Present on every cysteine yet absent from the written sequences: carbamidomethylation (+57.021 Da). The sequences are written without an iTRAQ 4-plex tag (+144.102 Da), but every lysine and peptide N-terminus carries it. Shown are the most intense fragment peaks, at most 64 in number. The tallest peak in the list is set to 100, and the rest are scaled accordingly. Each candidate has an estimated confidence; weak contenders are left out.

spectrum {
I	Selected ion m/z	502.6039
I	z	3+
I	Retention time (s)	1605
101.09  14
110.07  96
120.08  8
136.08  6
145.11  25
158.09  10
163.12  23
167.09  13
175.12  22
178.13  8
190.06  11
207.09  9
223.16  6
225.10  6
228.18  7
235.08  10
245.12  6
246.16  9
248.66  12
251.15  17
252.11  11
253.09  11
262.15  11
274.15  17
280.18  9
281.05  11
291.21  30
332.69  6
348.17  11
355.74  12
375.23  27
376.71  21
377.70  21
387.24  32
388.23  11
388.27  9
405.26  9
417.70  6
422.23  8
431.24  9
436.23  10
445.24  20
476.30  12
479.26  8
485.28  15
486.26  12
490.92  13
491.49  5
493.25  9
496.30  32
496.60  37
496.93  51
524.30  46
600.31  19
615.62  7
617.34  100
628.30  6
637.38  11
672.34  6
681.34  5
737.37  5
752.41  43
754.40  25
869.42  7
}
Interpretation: ELHLDHNQISR, very strong, 99%
Molecular formula: C61[13C]3H104N21[15N]O20
Calculated mass: 1504.7868 Da
Intensity explained: 72%
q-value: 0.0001
Protein: Fibromodulin (FMOD, Q06828)
Protein positions: 180-190
Measured neutral mass: 1504.790 Da
Stretches of unproven order: N7-Q8
Peaks accounted for: 110.07 [H immonium], 145.11 [cleaved tag], 158.09 [y1-NH3], 175.12 [y1], 223.16 [internal LH-CO], 225.10 [internal DH-CO], 245.12 [y2-NH3], 246.16 [a1], 251.15 [internal LH], 252.11 [internal HN], 253.09 [internal DH], 262.15 [y2], 274.15 [b1], 375.23 [y3], 376.71 [b5++], 377.70 [y6++], 387.24 [b2], 436.23 [b6-H2O++], 445.24 [b6++], 479.26 [internal LHLD], 485.28 [y4-H2O], 486.26 [y4-NH3], 493.25 [b7-H2O++], 496.30 [a3], 496.60 [parent-H2O+++], 496.93 [parent-NH3+++], 524.30 [b3], 600.31 [y5-NH3], 617.34 [y5], 637.38 [b4], 737.37 [y6-NH3], 752.41 [b5], 754.40 [y6], 869.42 [y7]

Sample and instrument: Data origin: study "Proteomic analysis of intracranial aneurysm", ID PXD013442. Taxonomy: Homo sapiens. The sample: material: brain vessel tissue; groups in itraq mix: control and three intracranial aneurysm subgroups (pooled). Cleavage enzyme: trypsin. Tandem mass spectra were obtained on LTQ Orbitrap by means of HCD fragmentation.